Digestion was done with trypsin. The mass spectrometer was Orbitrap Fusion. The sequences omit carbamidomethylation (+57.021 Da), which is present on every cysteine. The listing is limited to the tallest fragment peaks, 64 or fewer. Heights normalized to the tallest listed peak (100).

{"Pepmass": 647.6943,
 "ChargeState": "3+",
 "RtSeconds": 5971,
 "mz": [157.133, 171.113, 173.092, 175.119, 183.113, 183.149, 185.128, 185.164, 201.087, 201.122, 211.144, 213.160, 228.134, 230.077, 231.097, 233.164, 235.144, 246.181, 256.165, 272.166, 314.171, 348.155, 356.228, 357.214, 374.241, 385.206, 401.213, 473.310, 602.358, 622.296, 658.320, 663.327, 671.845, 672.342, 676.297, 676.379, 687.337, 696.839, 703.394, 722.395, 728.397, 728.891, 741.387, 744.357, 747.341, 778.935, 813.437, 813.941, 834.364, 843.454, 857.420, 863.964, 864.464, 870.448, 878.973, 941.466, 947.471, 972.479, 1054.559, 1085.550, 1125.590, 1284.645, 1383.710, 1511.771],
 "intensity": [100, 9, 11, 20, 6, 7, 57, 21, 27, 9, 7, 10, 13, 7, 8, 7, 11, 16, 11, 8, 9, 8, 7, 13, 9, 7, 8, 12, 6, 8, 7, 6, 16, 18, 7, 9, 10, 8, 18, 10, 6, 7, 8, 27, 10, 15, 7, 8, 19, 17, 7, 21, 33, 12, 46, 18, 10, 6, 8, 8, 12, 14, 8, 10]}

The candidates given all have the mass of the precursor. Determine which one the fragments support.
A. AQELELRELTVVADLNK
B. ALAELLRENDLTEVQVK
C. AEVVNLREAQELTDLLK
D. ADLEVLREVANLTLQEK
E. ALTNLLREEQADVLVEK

B, that is, ALAELLRENDLTEVQVK. b and y ion matches: 1 for A, 13 for B, 1 for C, 0 for D and 2 for E.

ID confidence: 99%
Marked peaks: 157.133 a_2 | 185.128 b_2 | 878.973 y_15^2 | 201.087 internal AE | 703.394 y_6 | 843.454 y_14^2 | 246.181 y_2 | 778.935 y_13^2 | 228.134 internal VQ | 357.214 y_3-NH3 | 473.310 y_4 | 1125.590 b_10 | 870.448 y_15-NH3^2 | 173.092 internal AE-CO | 256.165 b_3 | 722.395 y_12^2 | 374.241 y_3 | 314.171 internal LAE | 231.097 internal TE | 356.228 y_3-H2O | 230.077 internal ND | 385.206 b_4 | 602.358 y_5